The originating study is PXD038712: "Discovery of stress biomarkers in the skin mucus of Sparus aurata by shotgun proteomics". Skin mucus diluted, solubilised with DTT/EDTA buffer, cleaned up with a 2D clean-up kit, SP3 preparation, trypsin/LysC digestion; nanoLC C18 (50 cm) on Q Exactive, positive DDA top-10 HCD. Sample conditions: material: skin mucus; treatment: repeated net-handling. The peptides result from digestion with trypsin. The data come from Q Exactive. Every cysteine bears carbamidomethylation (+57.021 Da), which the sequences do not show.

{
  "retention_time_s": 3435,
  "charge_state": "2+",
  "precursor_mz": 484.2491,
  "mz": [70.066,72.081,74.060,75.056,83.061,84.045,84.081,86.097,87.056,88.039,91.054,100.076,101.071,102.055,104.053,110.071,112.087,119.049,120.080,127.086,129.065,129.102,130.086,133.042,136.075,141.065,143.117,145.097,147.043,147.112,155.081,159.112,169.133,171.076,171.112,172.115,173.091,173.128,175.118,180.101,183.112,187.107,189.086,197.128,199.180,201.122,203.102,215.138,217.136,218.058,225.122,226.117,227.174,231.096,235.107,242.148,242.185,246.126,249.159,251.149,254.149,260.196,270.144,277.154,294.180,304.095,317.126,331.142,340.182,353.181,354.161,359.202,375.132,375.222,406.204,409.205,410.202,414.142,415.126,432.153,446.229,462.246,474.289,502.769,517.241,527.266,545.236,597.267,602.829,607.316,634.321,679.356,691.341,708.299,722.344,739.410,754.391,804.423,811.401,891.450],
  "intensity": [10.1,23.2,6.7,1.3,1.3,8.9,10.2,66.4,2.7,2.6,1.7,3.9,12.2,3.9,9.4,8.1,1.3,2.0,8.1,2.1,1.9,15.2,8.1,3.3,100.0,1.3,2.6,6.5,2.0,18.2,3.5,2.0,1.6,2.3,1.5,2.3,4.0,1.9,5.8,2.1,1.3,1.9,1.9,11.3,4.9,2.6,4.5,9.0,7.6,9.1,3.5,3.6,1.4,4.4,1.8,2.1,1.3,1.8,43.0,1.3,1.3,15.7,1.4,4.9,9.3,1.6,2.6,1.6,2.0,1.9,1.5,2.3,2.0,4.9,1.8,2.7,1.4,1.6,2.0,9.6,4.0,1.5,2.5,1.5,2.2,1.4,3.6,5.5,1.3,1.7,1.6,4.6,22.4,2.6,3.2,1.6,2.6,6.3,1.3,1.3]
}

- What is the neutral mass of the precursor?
  First m/z − 1.00728, then × 2: 966.484 Da.

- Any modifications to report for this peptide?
  Nope.

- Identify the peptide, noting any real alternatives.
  {"YLGCVDIK": "very strong"}

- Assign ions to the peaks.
  72.081: Imm-V | 84.081: Imm-K-NH3 | 86.097: Imm-L/I | 88.039: Imm-D | 129.102: y1-H2O | 130.086: y1-NH3 | 133.042: Imm-C(cam) | 136.075: Imm-Y | 143.117: internal-LG-CO | 147.112: y1 | 171.112: internal-LG | 218.058: internal-GC | 242.185: y2-H2O | 249.159: a2 | 260.196: y2 | 277.154: b2 | 317.126: internal-GCV | 331.142: internal-LGC | 375.132: internal-CVD | 375.222: y3 | 432.153: internal-GCVD | 474.289: y4 | 634.321: y5 | 691.341: y6 | 708.299: b6 | 804.423: y7